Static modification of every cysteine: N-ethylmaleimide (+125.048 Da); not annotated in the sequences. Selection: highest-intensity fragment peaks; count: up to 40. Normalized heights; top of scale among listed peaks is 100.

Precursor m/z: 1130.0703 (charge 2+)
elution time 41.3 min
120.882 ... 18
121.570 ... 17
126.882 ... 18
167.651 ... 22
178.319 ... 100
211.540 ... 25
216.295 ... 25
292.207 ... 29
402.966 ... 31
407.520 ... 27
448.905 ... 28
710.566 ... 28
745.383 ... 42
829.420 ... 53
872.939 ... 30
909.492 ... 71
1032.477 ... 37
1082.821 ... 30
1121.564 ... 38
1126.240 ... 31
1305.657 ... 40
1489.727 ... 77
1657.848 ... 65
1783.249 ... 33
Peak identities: {"y9": 909.492, "y11 +PD": 1121.564, "y13 +PS": 1305.657, "y15 +PS": 1489.727, "y15++": 745.383, "y17 +PA": 1657.848, "y17++": 829.420, "y18++ +S": 872.939}
Peptide candidates: {"LATAASSPAPSPSPDPAQAAAQPR": 0.90}
Elemental formula: C96H155N29O34
Monoisotopic mass: 2258.1291 Da
Matched intensity: 45%
Bonds covered: 6 of 23
Source protein: Large ribosomal subunit protein uL3m (FGENESH: predicted gene_7.26, A0A0K3CGX9)
Precursor neutral mass: 2258.126 Da
Peptide ends: one end was not made by the enzyme
Stretches of unproven order: L1-S6, P8-A9, P10-S11, P12-S13, P14-D15, P16-R24

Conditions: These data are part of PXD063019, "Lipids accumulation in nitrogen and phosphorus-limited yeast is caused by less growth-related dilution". Organisms in this study: Yarrowia lipolytica and Rhodotorula toruloides. Conditions of this sample: strain: IFO0880; material: cells; method: label-free data-dependent acquisition, Orbitrap Fusion Lumos. Proteins were digested with trypsin. For these spectra the fragmentation method was HCD.